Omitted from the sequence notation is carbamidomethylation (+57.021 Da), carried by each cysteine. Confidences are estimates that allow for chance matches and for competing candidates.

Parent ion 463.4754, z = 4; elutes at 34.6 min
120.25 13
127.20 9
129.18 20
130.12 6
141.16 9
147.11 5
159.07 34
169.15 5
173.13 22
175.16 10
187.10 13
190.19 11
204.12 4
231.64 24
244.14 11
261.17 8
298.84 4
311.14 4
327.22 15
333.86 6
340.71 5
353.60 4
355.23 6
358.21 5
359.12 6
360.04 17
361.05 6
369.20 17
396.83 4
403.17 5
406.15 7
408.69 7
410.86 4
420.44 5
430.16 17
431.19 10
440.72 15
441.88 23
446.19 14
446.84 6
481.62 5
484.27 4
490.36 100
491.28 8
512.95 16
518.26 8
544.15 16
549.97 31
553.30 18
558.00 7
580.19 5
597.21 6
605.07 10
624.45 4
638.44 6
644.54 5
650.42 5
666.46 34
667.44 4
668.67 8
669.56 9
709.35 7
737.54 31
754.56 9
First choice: DAQSLKNDPAFSDMRR [secure]
Mods: none; Elemental formula: C76H123N25O27S; Monoisotopic mass: 1849.8741 Da; Bonds covered: 6 of 15; Observed mass: 1849.872 Da
Fragment assignments:
120.25,Imm-F
159.07,a2
169.15,b2-H2O
175.16,y1
187.10,b2
231.64,y3++
441.88,y7++
490.36,y8++
605.07,y10++

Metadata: The sample comes from Methylorubrum extorquens PA1. Sample conditions: strain: PA1; material: bacterial cells. Proteins were proteolysed with trypsin. The mass spectrometer used was Orbitrap Fusion, with HCD as the fragmentation method. Fragment m/z values are accurate only to about 0.5.